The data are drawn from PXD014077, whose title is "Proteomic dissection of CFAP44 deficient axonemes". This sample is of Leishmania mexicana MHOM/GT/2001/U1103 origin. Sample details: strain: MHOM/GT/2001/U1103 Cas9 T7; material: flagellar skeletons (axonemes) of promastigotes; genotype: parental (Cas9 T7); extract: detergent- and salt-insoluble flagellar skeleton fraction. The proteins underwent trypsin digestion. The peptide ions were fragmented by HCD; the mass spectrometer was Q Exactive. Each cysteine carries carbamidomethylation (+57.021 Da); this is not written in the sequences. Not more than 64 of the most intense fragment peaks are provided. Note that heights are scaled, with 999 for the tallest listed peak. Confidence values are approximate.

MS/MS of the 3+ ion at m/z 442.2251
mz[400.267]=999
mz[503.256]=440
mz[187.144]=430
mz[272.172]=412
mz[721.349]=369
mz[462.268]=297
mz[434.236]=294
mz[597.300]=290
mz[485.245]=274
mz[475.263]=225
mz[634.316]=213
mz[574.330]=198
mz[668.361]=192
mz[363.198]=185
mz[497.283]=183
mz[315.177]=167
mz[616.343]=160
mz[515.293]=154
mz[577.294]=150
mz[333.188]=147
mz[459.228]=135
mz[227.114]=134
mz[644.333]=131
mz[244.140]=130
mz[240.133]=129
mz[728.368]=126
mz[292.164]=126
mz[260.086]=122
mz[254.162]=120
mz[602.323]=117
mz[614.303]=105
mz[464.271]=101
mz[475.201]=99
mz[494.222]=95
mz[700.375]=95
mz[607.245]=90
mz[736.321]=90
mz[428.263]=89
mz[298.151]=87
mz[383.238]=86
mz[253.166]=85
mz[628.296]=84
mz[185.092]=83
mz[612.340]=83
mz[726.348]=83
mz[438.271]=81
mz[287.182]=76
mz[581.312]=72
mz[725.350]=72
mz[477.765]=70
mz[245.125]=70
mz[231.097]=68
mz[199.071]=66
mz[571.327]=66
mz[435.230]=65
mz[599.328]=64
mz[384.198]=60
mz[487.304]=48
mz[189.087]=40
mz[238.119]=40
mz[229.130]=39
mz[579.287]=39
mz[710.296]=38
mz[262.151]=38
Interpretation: LRNNTEYTSAR
Match probability: 90%
Alternatives: -
Modified residues: none | Elemental formula: C54H89N19O20 | Matched intensity: 16% | Backbone bonds with an ion: 4 of 10 | Taxon: Leishmania mexicana
Assignments:
- y4, 434.24
- y5, 597.30
- y3-H2O, 315.18
- y3, 333.19
- b6, 728.37
- a6, 700.38
- b2-NH3, 253.17
- y6, 726.35
- b5-H2O, 581.31
- a5, 571.33
- b5, 599.33
- y2-NH3, 229.13
- y5-H2O, 579.29